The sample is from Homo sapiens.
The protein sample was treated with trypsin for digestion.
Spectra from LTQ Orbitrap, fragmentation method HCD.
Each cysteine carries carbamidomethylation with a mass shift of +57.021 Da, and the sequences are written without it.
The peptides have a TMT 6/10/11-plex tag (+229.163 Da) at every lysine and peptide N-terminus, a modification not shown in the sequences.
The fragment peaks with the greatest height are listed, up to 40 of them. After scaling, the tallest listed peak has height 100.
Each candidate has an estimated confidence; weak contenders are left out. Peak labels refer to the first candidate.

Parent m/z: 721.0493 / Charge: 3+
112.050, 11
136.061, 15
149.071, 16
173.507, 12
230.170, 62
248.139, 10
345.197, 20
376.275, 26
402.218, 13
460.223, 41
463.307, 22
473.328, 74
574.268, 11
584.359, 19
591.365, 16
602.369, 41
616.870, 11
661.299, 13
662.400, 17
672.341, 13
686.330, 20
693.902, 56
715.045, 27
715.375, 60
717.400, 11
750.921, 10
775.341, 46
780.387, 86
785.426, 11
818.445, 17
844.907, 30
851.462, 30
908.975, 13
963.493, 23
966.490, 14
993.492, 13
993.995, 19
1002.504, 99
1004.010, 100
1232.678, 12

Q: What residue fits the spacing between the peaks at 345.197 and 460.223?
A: Gap 115.026: aspartate (D), residue mass 115.027.

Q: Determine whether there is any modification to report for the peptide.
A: None.

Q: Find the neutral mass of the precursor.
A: 2160.126 Da; that is (m/z − 1.00728) times 3.

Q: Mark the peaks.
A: 230.17 cleaved tag, 345.20 b1, 376.28 y1, 460.22 b2, 473.33 y2, 574.27 b3, 584.36 y3-H2O, 602.37 y3, 616.87 y7++, 661.30 b4, 693.90 y9++, 715.05 p-H2O+++, 715.38 p-NH3+++, 717.40 y4, 750.92 y10++, 775.34 b5, 780.39 b11++, 818.45 y5, 844.91 b12++, 851.46 y12++, 908.98 y13++

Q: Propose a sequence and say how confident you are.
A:
  DDNSNPGGKTDEPK: firm, 99%

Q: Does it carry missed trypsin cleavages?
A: Yes; the enzyme missed 1, after K9.

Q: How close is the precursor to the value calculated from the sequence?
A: Referenced to the computed m/z of 721.0495, the error is -0.3 ppm.